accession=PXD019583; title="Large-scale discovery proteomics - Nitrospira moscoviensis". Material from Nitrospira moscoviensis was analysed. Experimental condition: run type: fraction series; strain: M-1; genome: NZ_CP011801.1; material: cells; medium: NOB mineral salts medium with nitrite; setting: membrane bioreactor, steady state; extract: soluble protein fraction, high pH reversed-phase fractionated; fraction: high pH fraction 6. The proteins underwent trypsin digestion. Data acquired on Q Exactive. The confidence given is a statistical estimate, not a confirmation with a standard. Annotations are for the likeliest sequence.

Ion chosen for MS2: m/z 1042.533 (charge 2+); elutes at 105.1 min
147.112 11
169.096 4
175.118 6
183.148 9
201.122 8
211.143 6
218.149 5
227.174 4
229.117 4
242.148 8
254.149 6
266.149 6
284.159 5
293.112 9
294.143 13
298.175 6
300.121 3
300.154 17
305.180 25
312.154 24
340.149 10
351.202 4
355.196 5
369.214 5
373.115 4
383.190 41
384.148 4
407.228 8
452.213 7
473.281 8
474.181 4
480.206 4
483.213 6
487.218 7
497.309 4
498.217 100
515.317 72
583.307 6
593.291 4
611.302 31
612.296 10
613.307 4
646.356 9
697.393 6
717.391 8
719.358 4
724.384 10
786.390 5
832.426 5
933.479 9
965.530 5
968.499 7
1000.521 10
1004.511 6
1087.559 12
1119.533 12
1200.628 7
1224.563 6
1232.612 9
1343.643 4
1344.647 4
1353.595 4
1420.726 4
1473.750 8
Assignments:
- y1, 147.112
- y2, 218.149
- y3, 305.180
- y5, 515.317
- y6, 646.356
- y7, 717.391
- y8, 832.426
- y10, 1004.511
- y11, 1119.533
- y12, 1232.612
- y14, 1473.750
- b3, 312.154
- b4, 383.190
- b5, 498.217
- b6, 611.302
- b7, 724.384
- b9, 965.530
- y2-17, 201.122
- y5-18, 497.309
- y13-17, 1343.643
- b3-18, 294.143
- b5-18, 480.206
- b6-18, 593.291
- a3, 284.159
- a4, 355.196
- a6, 583.307
- int(PI-28), 183.148
- int(PI), 211.143
- int(IL), 227.174
- int(DI), 229.117
- int(LQ), 242.148
- int(PIS), 298.175
- int(IAD), 300.154
- int(PISA), 369.214
- y13-17 13C, 1344.647
Peptide: (-17.03)-QSIADILQLDATDAMPISAK
Certainty: 0.99
Other candidates: none found
Modifications: cyclisation to pyroglutamate on the N-terminus; Calculated monoisotopic mass: 2083.0507 Da; Protein match: Elongation factor 4 (lepA, A0A0K2GGF0); Location: 146-165; Species: Nitrospira moscoviensis; Stretches of unproven order: Q1-I3, A11-T12, P16-I17